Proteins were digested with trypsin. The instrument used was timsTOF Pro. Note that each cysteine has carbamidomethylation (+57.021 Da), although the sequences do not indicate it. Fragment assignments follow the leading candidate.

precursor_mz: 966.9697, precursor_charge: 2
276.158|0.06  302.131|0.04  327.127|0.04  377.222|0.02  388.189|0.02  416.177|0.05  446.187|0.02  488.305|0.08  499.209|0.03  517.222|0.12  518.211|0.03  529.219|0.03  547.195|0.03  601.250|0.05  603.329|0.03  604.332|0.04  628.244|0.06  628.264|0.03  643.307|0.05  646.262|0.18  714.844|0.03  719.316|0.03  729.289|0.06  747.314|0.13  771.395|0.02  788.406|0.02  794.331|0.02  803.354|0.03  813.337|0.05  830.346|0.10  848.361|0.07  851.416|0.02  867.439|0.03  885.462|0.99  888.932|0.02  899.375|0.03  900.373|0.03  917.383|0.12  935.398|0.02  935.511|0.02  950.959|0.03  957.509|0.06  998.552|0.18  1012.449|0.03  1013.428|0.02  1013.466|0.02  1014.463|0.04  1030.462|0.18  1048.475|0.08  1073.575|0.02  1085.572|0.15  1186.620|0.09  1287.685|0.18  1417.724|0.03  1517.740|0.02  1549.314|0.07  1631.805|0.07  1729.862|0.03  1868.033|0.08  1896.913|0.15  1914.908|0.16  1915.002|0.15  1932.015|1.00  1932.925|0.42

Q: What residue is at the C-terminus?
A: K (lysine).

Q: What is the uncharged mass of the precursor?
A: 1931.925 Da, calculated as (m/z − 1.00728) × 2.

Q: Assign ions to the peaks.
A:
y2: 276.16
y4: 488.31
y5: 603.33
y7: 788.41
y8: 885.46
y9: 998.55
y10: 1085.57
y11: 1186.62
y12: 1287.69
y14: 1517.74
y15: 1631.81
b3: 302.13
b4: 416.18
b5: 517.22
b6: 646.26
b7: 747.31
b8: 848.36
b9: 935.40
b10: 1048.48
y7-NH3: 771.40
y8-H2O: 867.44
b5-H2O: 499.21
b6-H2O: 628.26
b7-H2O: 729.29
b8-H2O: 830.35
b9-H2O: 917.38
b10-H2O: 1030.46
a7: 719.32
p: 1932.93
int. NTET: 446.19

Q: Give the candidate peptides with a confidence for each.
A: SDVNTETTSLPNADIVEK
Certainty: 0.99

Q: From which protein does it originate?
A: Apolipoprotein B (apobb.1, A0A8C9X489, Sander lucioperca), residues 1145 to 1162.

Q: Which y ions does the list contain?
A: y2, y4, y5, y7, y8, y9, y10, y11, y12, y14 and y15.